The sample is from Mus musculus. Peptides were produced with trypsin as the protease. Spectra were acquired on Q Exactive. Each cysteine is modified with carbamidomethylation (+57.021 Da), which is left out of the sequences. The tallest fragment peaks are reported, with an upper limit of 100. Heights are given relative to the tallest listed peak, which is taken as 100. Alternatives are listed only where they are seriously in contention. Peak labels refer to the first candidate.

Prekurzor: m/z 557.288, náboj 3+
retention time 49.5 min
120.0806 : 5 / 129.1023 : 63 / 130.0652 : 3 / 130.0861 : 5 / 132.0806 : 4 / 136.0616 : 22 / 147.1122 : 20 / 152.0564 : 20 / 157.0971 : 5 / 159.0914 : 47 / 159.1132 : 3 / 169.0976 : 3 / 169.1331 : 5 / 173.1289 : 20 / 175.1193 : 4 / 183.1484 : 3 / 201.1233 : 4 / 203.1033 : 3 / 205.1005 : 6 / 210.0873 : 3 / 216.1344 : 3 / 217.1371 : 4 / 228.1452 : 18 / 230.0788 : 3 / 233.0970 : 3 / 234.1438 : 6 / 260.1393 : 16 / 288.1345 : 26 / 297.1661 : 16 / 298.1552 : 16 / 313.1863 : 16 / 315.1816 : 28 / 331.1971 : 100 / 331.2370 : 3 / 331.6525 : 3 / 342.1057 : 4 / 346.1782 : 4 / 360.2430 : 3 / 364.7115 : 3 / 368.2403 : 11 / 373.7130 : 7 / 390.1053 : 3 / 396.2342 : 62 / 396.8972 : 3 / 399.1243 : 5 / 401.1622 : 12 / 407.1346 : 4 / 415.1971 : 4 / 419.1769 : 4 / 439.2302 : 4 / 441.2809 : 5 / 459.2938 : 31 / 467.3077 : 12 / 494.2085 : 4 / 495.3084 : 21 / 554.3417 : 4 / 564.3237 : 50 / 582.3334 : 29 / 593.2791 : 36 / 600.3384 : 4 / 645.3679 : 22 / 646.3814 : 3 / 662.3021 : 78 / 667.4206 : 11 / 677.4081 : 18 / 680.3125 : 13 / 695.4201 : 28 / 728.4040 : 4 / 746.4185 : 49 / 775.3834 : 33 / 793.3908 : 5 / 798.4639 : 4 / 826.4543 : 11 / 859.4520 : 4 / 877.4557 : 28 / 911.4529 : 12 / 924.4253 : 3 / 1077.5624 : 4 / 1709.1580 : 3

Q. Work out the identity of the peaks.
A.
147.1122 → y1
234.1438 → y2
331.1971 → y3
459.2938 → y4
645.3679 → y5
746.4185 → y6
373.7130 → y6++
877.4557 → y7
439.2302 → y7++
1077.5624 → y9
228.1452 → b2
494.2085 → b4
593.2791 → b5
680.3125 → b6
793.3908 → b7
924.4253 → b8
129.1023 → y1-H2O
130.0861 → y1-NH3
216.1344 → y2-H2O
313.1863 → y3-H2O
157.0971 → y3-H2O++
441.2809 → y4-H2O
728.4040 → y6-H2O
364.7115 → y6-H2O++
859.4520 → y7-H2O
297.1661 → b3-H3PO4
396.2342 → b4-H3PO4
495.3084 → b5-H3PO4
288.1345 → b5-H2O++
582.3334 → b6-H3PO4
662.3021 → b6-H2O
331.6525 → b6-H2O++
695.4201 → b7-H3PO4
775.3834 → b7-H2O
826.4543 → b8-H3PO4
173.1289 → int SL-CO
201.1233 → int SL
315.1816 → int WK
346.1782 → int LMT
159.0914 → imm W

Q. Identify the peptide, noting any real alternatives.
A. RAS[Phospho]VVSLMTWKPSK (very strong, 99%)

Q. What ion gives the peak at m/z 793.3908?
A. Assignment for m/z 793.3908: b7, i.e. the first 7 residues (RASVVSL), charge 1+.

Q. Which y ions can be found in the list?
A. y1, y2, y3, y4, y5, y6, y7 and y9.

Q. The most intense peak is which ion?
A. The ion y3 accounts for m/z 331.1971: the last 3 residues (PSK), charge 1+.